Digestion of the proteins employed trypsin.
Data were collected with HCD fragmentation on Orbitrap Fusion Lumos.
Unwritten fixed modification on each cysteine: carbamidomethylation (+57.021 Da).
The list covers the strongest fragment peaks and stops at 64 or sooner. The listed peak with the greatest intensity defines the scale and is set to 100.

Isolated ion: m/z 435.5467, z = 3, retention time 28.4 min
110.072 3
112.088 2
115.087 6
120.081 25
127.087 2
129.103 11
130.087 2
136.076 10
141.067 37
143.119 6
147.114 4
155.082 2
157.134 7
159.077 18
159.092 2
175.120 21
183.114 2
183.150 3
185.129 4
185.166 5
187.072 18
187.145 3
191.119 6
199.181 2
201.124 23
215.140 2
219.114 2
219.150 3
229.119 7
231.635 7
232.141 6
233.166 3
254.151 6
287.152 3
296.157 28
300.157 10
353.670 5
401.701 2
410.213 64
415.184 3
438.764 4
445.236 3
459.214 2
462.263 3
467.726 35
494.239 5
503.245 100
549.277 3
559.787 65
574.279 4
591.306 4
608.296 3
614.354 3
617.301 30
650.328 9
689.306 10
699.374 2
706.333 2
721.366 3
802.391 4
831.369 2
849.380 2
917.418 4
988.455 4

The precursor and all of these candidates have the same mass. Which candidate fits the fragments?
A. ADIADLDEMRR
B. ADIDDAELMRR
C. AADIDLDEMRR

Answer: A
b and y ions with a match: 14 for A, 9 for B and 10 for C.

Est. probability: 0.99
Fragment ions:
175.120	y1
462.263	y3
231.635	y3^2+
591.306	y4
296.157	y4^2+
706.333	y5
353.670	y5^2+
410.213	y6^2+
467.726	y7^2+
503.245	y8^2+
559.787	y9^2+
617.301	y10^2+
187.072	b2
300.157	b3
445.236	y3-NH3
574.279	y4-NH3
287.152	y4-H2O^2+
689.306	y5-NH3
802.391	y6-NH3
401.701	y6-NH3^2+
917.418	y7-NH3
459.214	y7-NH3^2+
988.455	y8-NH3
494.239	y8-H2O^2+
608.296	y10-H2O^2+
159.077	a2
157.134	internal IA-CO
185.129	internal IA
201.124	internal DI-CO
229.119	internal DI
415.184	internal DIAD
112.088	immonium R-NH3